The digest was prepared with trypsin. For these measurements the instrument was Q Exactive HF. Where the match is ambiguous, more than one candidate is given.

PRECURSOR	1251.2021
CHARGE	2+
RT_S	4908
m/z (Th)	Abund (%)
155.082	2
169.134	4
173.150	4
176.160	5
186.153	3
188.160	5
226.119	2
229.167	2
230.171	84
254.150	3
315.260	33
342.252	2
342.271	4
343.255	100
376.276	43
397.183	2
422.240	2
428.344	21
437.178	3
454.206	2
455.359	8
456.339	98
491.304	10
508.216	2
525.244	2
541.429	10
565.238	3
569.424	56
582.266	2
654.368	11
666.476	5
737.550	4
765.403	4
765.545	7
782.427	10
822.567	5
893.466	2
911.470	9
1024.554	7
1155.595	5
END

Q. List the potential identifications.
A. [TMT6plex]-LILPVGPAGGNQMLEQYDK[TMT6plex], 0.99

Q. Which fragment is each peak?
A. 155.082 is internal GP, 226.119 is internal GPA, 230.171 is tag ion, 254.150 is internal PVG, 315.260 is a1, 343.255 is b1, 376.276 is y1, 397.183 is internal PAGGN, 422.240 is internal PVGPA, 428.344 is a2, 456.339 is b2, 491.304 is y2, 525.244 is internal PAGGNQ, 541.429 is a3, 569.424 is b3, 654.368 is y3, 666.476 is b4, 737.550 is a5, 765.403 is y4-NH3, 765.545 is b5, 782.427 is y4, 822.567 is b6, 893.466 is y5-H2O, 911.470 is y5, 1024.554 is y6, 1155.595 is y7

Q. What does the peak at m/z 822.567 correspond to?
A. The peak at m/z 822.567 is b6: the first 6 residues (LILPVG), charge 1+.

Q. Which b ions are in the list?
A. b1, b2, b3, b4, b5 and b6.

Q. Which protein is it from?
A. Protein-L-isoaspartate(D-aspartate) O-methyltransferase (Pcmt1, P23506), residues 179 to 197.

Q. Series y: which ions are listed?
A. y1, y2, y3, y4, y5, y6 and y7.